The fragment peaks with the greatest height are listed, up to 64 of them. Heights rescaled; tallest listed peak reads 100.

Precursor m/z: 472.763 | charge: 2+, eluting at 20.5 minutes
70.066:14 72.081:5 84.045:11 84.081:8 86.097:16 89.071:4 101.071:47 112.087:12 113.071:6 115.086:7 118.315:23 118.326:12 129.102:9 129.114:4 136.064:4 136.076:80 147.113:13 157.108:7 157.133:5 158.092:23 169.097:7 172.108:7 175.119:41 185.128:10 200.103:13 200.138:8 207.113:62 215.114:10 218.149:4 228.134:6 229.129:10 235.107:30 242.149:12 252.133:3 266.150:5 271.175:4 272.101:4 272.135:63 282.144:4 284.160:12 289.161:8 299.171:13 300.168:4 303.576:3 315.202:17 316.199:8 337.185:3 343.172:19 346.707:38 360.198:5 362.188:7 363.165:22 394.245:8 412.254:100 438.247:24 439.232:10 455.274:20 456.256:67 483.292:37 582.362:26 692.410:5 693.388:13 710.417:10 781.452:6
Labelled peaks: 147.11 (y1 +K) | 218.15 (y2 +A) | 315.20 (y3 +P) | 412.25 (y4 +P) | 483.29 (y5 +A) | 242.15 (y5^2) | 582.36 (y6 +V) | 710.42 (y7 +Q) | 781.45 (y8 +A) | 235.11 (b2 +YA) | 363.17 (b3 +Q) | 129.10 (y1-H2O) | 200.14 (y2-H2O) | 394.25 (y4-H2O) | 693.39 (y7-NH3) | 207.11 (a2) | 169.10 (AP internal) | 172.11 (AQ-CO internal) | 200.10 (AQ internal) | 228.13 (QV internal) | 266.15 (APP internal) | 299.17 (AQV internal) | 337.19 (APPA internal) | 70.07 (imm P) | 72.08 (imm V) | 84.05 (imm Q-NH3) | 84.08 (imm K-NH3) | 101.07 (imm Q) | 136.08 (imm Y)
Plausible peptides:
1. YAQVAPPAK (almost certain, 99%)
Mods: none
Chemical formula: C44H69N11O12
Calculated mass: 943.5127 Da
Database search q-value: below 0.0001
Measured neutral mass: 943.511 Da
Order not shown by the fragments: none

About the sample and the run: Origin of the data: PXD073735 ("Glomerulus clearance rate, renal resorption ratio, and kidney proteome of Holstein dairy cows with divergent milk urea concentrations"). Sample species: Bos taurus. The proteins were cleaved with trypsin. MS/MS acquired on Q Exactive HF.